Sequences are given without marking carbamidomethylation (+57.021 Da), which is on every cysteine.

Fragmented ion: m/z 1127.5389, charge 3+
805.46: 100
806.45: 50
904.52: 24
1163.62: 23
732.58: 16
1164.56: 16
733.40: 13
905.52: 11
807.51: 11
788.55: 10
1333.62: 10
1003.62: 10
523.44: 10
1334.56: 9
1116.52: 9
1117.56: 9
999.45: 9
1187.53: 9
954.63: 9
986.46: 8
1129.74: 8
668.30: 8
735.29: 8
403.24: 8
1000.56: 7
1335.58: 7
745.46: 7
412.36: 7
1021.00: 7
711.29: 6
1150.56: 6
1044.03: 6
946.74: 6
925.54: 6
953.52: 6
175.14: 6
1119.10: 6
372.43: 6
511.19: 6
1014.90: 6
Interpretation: SHGLQPDAFYAM(ox)ELLEQTGLCVVPGSGFGQR, probability 99%
Monoisotopic mass: 3379.5965 Da
Precursor error: -0.5 ppm
Bond coverage: 12 of 30
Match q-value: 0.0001
Stretches of unproven order: S1-Q5, P6-D7, A8-F9, M12-E13, L14-T18, G19-L20, P24-Q30
Assignments: y1 (175.14), y8++ (403.24), b5 (523.44), b13++ (732.58), b7 (735.29), y8 (805.46), y9 (904.52), y9 M+1 (905.52), a9 (925.54), b9 (953.52), y10 (1003.62), b19-H2O++ (1044.03), b10 (1116.52), y11 (1163.62), y11 M+1 (1164.56), b11 (1187.53), y13 (1333.62)

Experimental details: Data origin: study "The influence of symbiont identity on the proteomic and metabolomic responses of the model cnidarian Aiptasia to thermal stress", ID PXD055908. Sample organism: Exaiptasia diaphana. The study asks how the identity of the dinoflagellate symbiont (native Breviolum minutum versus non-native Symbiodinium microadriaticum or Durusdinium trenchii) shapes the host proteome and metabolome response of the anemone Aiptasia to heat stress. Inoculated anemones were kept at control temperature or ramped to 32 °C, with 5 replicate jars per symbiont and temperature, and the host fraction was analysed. Digestion protease: trypsin. Instrument used: Orbitrap Fusion Lumos. Fragmentation used: HCD. Expect fragment mass errors of up to 0.5 m/z.